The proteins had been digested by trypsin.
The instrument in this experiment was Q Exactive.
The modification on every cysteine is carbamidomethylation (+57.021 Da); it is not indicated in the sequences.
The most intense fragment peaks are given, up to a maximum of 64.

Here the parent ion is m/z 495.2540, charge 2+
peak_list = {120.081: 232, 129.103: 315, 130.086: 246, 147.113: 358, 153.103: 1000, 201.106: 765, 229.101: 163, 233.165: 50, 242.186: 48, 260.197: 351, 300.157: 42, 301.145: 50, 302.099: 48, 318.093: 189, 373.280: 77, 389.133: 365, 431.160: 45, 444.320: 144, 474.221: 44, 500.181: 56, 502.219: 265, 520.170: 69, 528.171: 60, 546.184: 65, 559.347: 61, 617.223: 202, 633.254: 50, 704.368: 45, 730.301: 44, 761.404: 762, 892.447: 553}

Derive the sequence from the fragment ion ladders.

With m/z 495.2540 and charge 2+, the precursor has a neutral mass of 988.493 Da.

From a start of water plus a proton (19.018), the y ions read from the C-terminal end:
y1 147.113: +128.095 = K
y2 260.197: +113.084 = L/I
y3 373.280: +113.083 = L/I
y4 444.320: +71.040 = A
y5 559.347: +115.027 = D
y7 761.404: +202.057 = maybe D + S; order not shown
y8 892.447: +131.043 = M
Delta mass, final y ion to intact peptide (MH+): 97.05 = P

b ladder as read from the N-terminus, with a proton (1.007) as the base:
b2 229.101: +228.094 = maybe D + L/I, or E + V, or M + P, or N + N; order not shown
b4 431.160: +202.059 = maybe A + M, or D + S; order not shown
b5 546.184: +115.024 = D
b6 617.223: +71.039 = A
b7 730.301: +113.078 = L/I
Remainder from the last b ion to MH+ minus water: 241.19 = maybe K + L/I; order not shown

What the steps support is PM{202.059}DALLK; they leave the rest open. I and L are not distinguished.

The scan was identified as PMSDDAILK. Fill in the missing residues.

SD weighs 202.059, for the gap of 202.059.
The peptide's calculated mass is 988.490 Da.

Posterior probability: 99%
Interpreted peaks:
| m/z | ion |
|---|---|
| 147.113 | y1 |
| 260.197 | y2 |
| 373.280 | y3 |
| 444.320 | y4 |
| 559.347 | y5 |
| 761.404 | y7 |
| 892.447 | y8 |
| 229.101 | b2 |
| 431.160 | b4 |
| 546.184 | b5 |
| 617.223 | b6 |
| 730.301 | b7 |
| 129.103 | y1-H2O |
| 130.086 | y1-NH3 |
| 242.186 | y2-H2O |
| 528.171 | b5-H2O |
| 201.106 | a2 |
| 300.157 | DAI internal |
| 302.099 | DDA internal |
| 318.093 | SDD internal |
| 389.133 | SDDA internal |